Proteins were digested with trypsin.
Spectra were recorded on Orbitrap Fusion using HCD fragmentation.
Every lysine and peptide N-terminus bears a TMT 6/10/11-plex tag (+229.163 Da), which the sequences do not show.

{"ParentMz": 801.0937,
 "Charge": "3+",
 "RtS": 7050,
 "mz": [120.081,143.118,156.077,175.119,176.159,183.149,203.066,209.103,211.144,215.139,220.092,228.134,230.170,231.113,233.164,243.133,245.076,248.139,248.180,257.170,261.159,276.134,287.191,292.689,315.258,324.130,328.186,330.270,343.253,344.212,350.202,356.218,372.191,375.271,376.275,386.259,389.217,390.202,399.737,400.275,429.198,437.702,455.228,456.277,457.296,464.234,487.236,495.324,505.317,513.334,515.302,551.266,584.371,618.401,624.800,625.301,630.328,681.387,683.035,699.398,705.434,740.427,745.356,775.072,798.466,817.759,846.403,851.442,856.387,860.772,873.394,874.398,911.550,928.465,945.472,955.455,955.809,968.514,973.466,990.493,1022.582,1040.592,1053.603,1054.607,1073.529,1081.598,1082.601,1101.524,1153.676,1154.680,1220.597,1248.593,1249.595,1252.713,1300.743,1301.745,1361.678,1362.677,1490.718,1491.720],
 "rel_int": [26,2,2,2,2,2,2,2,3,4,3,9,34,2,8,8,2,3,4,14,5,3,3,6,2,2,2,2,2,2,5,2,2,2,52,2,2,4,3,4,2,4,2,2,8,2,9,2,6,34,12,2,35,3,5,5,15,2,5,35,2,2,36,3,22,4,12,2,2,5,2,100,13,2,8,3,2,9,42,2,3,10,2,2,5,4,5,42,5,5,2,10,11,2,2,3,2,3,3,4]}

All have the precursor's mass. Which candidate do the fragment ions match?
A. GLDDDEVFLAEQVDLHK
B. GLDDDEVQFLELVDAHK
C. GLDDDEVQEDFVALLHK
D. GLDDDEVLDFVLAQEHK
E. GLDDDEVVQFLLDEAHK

It is B, GLDDDEVQFLELVDAHK.

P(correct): 99%
What each peak is:
| m/z | ion |
|---|---|
| 120.081 | immonium F |
| 209.103 | int. AH |
| 215.139 | int. LE-CO |
| 228.134 | int. VQ |
| 230.170 | tag ion |
| 233.164 | int. FL-CO |
| 243.133 | int. LE |
| 245.076 | int. DE |
| 248.139 | int. QF-CO |
| 257.170 | y2++ |
| 261.159 | int. FL |
| 276.134 | int. QF |
| 287.191 | b1 |
| 292.689 | y3++ |
| 324.130 | int. DAH |
| 328.186 | int. LVD |
| 350.202 | y4++ |
| 356.218 | int. LEL |
| 372.191 | int. FLE-H2O |
| 376.275 | y1 |
| 389.217 | int. QFL |
| 390.202 | int. FLE |
| 399.737 | y5++ |
| 400.275 | b2 |
| 456.277 | y6++ |
| 495.324 | y2-H2O |
| 513.334 | y2 |
| 515.302 | b3 |
| 584.371 | y3 |
| 630.328 | b4 |
| 681.387 | y4-H2O |
| 699.398 | y4 |
| 745.356 | b5 |
| 798.466 | y5 |
| 846.403 | a6 |
| 856.387 | b6-H2O |
| 874.398 | b6 |
| 911.550 | y6 |
| 945.472 | a7 |
| 955.455 | b7-H2O |
| 973.466 | b7 |
| 1022.582 | y7-H2O |
| 1040.592 | y7 |
| 1073.529 | a8 |
| 1101.524 | b8 |
| 1153.676 | y8 |
| 1154.680 | y8 iso1 |
| 1220.597 | a9 |
| 1248.593 | b9 |
| 1249.595 | b9 iso1 |
| 1300.743 | y9 |
| 1301.745 | y9 iso1 |
| 1361.678 | b10 |
| 1362.677 | b10 iso1 |
| 1490.718 | b11 |
| 1491.720 | b11 iso1 |